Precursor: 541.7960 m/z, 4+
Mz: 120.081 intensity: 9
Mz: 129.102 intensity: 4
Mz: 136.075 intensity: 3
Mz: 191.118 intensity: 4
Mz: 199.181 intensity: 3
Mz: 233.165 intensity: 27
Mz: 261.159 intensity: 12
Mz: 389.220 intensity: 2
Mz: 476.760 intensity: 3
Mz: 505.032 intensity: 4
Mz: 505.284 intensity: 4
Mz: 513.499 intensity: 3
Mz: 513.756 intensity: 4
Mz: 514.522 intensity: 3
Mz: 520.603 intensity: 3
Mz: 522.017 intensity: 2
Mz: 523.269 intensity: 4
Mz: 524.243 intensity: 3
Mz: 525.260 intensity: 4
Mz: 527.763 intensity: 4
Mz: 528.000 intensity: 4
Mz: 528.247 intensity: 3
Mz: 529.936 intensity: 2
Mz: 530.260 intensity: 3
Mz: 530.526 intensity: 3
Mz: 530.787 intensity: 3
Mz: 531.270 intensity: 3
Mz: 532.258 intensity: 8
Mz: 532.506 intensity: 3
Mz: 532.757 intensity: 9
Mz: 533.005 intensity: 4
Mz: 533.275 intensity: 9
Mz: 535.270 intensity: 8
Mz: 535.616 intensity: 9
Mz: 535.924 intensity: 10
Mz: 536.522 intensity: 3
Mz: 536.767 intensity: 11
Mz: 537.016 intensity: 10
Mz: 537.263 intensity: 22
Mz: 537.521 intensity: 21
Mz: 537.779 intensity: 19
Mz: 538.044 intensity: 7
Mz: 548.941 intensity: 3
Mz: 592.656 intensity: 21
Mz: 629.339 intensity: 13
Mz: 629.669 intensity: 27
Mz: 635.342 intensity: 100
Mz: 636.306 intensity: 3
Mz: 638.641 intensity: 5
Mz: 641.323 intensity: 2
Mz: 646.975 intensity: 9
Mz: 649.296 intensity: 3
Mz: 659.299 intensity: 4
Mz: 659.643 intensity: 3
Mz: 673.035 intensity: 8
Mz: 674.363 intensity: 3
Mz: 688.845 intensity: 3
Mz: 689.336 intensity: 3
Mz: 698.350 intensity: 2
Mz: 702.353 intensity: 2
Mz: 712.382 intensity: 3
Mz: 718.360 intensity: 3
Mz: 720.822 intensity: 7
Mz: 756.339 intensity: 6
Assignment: FIQSNNLKAHILTHANTNK (weak, 55%); alternatively none of these (weak, 45%)
Assigned peaks: 635.34: b17+++, 233.17: a2, 592.66: y16+++, 261.16: b2, 120.08: imm. F, 673.04: y18+++, 505.03: y18++++, 505.28: y18++++ 13C, 129.10: y1-H2O, 530.26: y5-NH3, 476.76: y17++++, 389.22: b3

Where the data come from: Experimental condition: run type: standard. Fragmentation was carried out by HCD. No biological sample was used; the peptides were synthesised.